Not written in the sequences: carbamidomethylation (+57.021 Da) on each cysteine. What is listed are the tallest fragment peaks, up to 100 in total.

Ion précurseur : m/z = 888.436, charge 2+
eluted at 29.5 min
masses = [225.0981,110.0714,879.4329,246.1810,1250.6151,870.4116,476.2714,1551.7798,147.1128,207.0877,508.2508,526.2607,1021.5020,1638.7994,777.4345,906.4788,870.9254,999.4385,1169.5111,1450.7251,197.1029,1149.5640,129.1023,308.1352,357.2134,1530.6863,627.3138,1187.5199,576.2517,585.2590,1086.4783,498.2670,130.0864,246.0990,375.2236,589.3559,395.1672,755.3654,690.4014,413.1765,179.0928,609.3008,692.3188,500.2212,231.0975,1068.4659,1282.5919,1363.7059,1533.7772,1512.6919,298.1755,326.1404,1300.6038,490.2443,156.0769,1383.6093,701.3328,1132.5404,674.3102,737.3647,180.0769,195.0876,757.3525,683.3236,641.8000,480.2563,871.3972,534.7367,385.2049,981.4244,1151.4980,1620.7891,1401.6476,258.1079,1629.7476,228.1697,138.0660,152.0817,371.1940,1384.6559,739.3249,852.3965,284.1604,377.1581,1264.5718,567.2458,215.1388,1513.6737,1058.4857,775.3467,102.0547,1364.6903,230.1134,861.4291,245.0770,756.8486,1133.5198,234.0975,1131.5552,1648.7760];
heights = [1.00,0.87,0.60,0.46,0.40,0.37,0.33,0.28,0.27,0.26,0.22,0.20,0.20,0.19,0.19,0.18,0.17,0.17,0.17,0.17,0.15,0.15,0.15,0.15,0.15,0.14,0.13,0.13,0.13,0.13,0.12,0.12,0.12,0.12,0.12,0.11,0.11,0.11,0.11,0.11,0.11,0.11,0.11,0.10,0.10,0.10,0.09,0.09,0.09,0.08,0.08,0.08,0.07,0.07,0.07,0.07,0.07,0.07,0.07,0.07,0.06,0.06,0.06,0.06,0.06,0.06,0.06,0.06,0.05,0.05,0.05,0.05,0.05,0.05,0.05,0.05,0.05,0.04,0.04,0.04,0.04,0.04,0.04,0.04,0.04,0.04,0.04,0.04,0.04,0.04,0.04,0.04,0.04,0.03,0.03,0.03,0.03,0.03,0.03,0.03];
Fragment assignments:
y1+: 147.11
y2+: 246.18
y3+: 375.22
y4+: 476.27
y5+: 589.36
y6+: 690.40
y7+: 777.43
y8+: 906.48
y9+: 1021.50
y10+: 1149.56
y11+: 1250.62
y12+: 1363.71
y13+: 1450.73
y14+: 1551.78
y15+: 1638.80
b2+: 225.10
b3+: 326.14
b4+: 413.18
b5+: 526.26
b6+: 627.31
b7+: 755.37
b9+: 999.44
b9++: 500.22
b10+: 1086.48
b11+: 1187.52
b12+: 1300.60
b13+: 1401.65
b13++: 701.33
b14+: 1530.69
b15+: 1629.75
y1-H2O+: 129.10
y1-NH3+: 130.09
y2-H2O+: 228.17
y3-H2O+: 357.21
y10-H2O+: 1131.56
y10-NH3+: 1132.54
y14-H2O+: 1533.78
y15-H2O+: 1620.79
b2-H2O+: 207.09
b3-H2O+: 308.14
b4-H2O+: 395.17
b5-H2O+: 508.25
b6-H2O+: 609.30
b7-H2O+: 737.36
b8-H2O+: 852.40
b9-H2O+: 981.42
b10-H2O+: 1068.47
b10-H2O++: 534.74
b11-H2O+: 1169.51
b11-H2O++: 585.26
b12-H2O+: 1282.59
b12-H2O++: 641.80
b13-H2O++: 692.32
b14-H2O+: 1512.69
b14-NH3+: 1513.67
b14-H2O++: 756.85
a2+: 197.10
a5+: 498.27
precursor-H2O++: 879.43
int. LT: 215.14
int. TQ: 230.11
int. TE: 231.10
int. DE: 245.08
imm E: 102.05
imm H: 110.07
Sequences that fit: {"HSTSLTQDESTLTEVK": "confident, 99%"}
Calculated mass: 1774.8585 Da | Cleavages seen: 15 of 15 | Order not shown by the fragments: none

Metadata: Sample conditions: run type: standard. Fragmentation method: HCD. Origin: chemical peptide synthesis.